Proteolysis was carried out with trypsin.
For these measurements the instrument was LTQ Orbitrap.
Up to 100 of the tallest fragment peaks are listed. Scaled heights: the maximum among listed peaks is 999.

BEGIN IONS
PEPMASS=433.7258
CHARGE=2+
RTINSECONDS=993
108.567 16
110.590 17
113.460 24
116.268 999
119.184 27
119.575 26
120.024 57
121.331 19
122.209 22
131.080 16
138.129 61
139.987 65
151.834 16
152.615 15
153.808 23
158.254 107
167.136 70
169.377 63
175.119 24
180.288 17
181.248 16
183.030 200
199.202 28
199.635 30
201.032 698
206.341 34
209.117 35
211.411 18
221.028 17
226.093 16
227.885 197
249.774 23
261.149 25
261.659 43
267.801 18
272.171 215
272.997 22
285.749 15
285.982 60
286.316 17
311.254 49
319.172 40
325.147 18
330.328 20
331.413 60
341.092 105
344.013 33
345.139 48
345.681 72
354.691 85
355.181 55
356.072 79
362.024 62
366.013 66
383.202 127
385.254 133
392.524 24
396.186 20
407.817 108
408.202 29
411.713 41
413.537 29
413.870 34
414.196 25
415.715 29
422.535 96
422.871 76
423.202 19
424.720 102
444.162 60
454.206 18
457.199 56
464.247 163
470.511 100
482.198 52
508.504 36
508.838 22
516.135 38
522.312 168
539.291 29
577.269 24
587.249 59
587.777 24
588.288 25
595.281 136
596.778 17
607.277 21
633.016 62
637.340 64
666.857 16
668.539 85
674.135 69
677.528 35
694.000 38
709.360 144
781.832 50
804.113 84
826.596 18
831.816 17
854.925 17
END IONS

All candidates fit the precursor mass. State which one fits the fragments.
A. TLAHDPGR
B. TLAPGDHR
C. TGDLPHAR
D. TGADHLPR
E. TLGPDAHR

Result: D, TGADHLPR.

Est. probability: 0.99
What each peak is:
y1	175.119
y2	272.171
y3	385.254
y4	522.312
y4 2+	261.659
y5	637.340
y5 2+	319.172
y6 2+	354.691
y7 2+	383.202
b4	345.139
b5	482.198
b6	595.281
b6-H2O	577.269
a2	131.080
p-H2O 2+	424.720